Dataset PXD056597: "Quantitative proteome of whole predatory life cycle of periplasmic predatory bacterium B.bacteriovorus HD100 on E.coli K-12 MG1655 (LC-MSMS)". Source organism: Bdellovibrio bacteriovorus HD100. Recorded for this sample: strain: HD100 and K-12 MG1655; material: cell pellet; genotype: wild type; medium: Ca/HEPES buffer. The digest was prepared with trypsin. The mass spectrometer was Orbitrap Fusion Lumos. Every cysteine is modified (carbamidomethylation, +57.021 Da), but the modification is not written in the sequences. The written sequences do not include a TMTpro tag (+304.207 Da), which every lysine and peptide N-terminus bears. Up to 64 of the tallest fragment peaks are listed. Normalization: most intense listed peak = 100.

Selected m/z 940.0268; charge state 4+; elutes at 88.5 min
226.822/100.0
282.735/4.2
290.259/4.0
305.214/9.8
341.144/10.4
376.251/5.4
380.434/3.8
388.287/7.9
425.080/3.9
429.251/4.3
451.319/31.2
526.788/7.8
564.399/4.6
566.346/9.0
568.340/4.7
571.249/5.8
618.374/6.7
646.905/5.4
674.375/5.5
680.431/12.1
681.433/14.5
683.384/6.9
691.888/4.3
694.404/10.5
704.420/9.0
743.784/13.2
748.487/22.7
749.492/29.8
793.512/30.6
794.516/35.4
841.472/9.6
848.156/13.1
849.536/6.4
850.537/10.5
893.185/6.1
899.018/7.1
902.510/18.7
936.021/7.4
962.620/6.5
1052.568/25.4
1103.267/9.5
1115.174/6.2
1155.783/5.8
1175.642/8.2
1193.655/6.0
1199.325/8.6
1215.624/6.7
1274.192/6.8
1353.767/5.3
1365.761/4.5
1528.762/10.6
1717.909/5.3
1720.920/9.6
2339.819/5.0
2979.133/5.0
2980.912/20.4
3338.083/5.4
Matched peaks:
whole tag	305.214
b1	376.251
y1	451.319
y6++	526.788
y2	566.346
b3	618.374
b6++	646.905
y3	694.404
b7++	704.420
b11+++	743.784
y4	841.472
b14+++	848.156
b10++	899.018
b15+++	902.510
y6	1052.568
b11++	1115.174
y7	1215.624
y10	1528.762
Sequence: AIEELKDFLEKPSEYPNFQDK 0.99
Modified residues: only the fixed ones; Calculated mass: 3756.0768 Da; Cleavages seen: 12 of 20; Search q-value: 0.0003; Protein: Uncharacterized protein (Bd2109, Q6MLA6); Position in protein: 56-76; Measured neutral mass: 3756.078 Da
Looks chimeric with: YVILPNEFTVEGGELTPSLK, 3+, precursor 938.86. Ions: y2 564.399, b3 680.431, y4 748.487, b4 793.512, y5 849.536, y6 962.620